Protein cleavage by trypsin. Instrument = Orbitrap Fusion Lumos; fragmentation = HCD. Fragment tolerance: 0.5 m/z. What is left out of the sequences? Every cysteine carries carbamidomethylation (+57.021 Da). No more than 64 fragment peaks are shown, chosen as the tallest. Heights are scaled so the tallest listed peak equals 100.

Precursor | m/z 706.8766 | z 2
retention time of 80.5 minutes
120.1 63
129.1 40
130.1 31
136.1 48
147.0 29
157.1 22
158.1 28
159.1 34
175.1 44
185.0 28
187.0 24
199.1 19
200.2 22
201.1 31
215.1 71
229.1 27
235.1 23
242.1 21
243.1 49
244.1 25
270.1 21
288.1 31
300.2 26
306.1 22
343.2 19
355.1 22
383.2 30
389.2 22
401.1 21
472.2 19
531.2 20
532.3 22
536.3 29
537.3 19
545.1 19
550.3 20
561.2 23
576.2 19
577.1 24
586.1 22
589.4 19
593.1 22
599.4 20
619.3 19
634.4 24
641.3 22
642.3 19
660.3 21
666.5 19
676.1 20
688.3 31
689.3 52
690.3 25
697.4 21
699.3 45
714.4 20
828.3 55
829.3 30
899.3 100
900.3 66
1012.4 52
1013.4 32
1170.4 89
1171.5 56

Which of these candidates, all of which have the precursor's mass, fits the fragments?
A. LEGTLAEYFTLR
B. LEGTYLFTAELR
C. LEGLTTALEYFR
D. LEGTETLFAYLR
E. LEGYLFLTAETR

(A)
Match counts for b and y ions: 14 for A, 9 for B, 6 for C, 8 for D and 8 for E.

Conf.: firm, 99%
Peak assignments:
120.1: F immonium
136.1: Y immonium
157.1: y1-H2O
158.1: y1-NH3
175.1: y1
215.1: a2
243.1: b2
270.1: y2-H2O
288.1: y2
300.2: b3
383.2: b4-H2O
389.2: y3
401.1: b4
536.3: y4
699.3: y5
714.4: b7
828.3: y6
829.3: y6 13C
899.3: y7
900.3: y7 13C
1012.4: y8
1013.4: y8 13C
1170.4: y10
1171.5: y10 13C